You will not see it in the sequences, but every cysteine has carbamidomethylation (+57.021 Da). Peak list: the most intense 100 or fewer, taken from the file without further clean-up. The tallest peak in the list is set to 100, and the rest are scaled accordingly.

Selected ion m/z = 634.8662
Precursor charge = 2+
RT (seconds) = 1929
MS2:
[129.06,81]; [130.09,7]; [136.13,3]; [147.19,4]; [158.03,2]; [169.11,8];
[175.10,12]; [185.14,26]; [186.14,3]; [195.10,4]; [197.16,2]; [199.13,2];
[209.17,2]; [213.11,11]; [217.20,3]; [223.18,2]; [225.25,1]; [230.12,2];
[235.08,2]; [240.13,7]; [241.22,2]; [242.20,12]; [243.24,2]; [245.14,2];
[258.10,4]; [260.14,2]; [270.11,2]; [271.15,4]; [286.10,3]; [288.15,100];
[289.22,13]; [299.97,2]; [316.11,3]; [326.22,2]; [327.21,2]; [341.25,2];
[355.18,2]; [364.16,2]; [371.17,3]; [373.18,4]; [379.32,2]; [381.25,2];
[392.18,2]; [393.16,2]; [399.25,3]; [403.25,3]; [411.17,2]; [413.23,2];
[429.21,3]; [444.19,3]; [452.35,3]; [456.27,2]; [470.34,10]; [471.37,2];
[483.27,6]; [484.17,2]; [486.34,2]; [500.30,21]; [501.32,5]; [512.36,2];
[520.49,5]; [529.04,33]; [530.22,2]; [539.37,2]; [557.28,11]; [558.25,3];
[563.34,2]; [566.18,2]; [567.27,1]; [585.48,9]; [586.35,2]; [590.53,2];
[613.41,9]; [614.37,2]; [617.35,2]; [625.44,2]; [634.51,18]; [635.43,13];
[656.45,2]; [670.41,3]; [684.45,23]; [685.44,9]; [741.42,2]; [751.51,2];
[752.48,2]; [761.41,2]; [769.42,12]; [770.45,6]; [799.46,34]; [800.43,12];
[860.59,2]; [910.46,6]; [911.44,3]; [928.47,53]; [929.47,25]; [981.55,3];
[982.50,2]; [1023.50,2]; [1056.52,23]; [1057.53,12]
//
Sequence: VLKEDALPDLR
Confidence: 99%
Could also be: none
Chemical formula: C56H97N15O18; Theoretical neutral mass: 1267.7136 Da; Mass error: +3.3 ppm; Share of listed intensity explained: 62%; Bonds covered: 9 of 10; Protein: Basigin (BSG, A0A0B8RT65); Location: 61-71; Species: Sus scrofa
Ion assignments: 175.10 (y1+ +R), 288.15 (y2+ +L), 403.25 (y3+ +D), 500.30 (y4+ +P), 613.41 (y5+ +L), 684.45 (y6+ +A), 799.46 (y7+ +D), 928.47 (y8+ +E), 1056.52 (y9+ +K), 529.04 (y9++), 213.11 (b2+ +VL), 470.34 (b4+ +KE), 656.45 (b6+ +DA), 769.42 (b7+ +L), 981.55 (b9+ +PD), 271.15 (y2-NH3+), 483.27 (y4-NH3+), 910.46 (y8-H2O+), 195.10 (b2-H2O+), 452.35 (b4-H2O+), 185.14 (a2+), 741.42 (a7+), 585.48 (y10++ or b5+), 471.37 (b4+ isotope), 484.17 (y4-NH3+ isotope), 501.32 (y4+ isotope), 614.37 (y5+ isotope), 685.44 (y6+ isotope), 770.45 (b7+ isotope), 800.43 (y7+ isotope), 929.47 (y8+ isotope), 982.50 (b9+ isotope), 1057.53 (y9+ isotope)

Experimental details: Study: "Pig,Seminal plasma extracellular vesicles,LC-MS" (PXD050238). The origin of the sample is Sus scrofa domesticus. Proteomics of seminal plasma extracellular vesicles from boars with extremely high or low sperm motility, to find protein biomarkers related to sperm motility. Twelve boars were studied, six per motility group. The sample: strain: Yorkshire; material: seminal plasma extracellular vesicles; extract: ultracentrifugation-isolated vesicles, urea lysis, FASP trypsin digest. Digestion protease: trypsin. The mass spectrometer used was Orbitrap Fusion, with HCD as the fragmentation method. Fragments were measured at unit resolution, so match them within 0.5 m/z.